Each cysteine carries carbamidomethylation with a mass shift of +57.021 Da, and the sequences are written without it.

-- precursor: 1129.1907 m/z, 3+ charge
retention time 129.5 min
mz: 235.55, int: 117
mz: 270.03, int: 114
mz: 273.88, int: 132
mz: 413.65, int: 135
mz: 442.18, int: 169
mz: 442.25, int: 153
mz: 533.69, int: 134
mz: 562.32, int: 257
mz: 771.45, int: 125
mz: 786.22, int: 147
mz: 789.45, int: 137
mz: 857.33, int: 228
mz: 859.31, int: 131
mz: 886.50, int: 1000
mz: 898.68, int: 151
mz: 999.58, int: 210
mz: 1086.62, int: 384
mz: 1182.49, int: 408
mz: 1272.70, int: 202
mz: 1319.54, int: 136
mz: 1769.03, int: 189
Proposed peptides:
  CMEGEHIPDIPCTTVEDEWSIPQVSQSLK 90%
Elemental formula: C144H225N37O51S3
Share of listed intensity explained: 61%
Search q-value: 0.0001
Protein match: P-type phospholipid transporter (ABCA1, A0A671URA4)
Protein's organism: Sparus aurata
Residues whose order the peaks leave open: C1-I7, P8-I10, P11-E18, Q23-V24, S25-K29
Explained peaks: 886.50 = y8 | 1182.49 = b10 | 1086.62 = y10 | 562.32 = y5 | 857.33 = b7 | 999.58 = y9 | 1272.70 = y11 | 789.45 = y7

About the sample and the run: The sample comes from Sparus aurata. Recorded for this sample: material: liver; trial: net handling; time: 45 days. The peptides come from proteins digested with trypsin. The mass spectrometer was Q Exactive.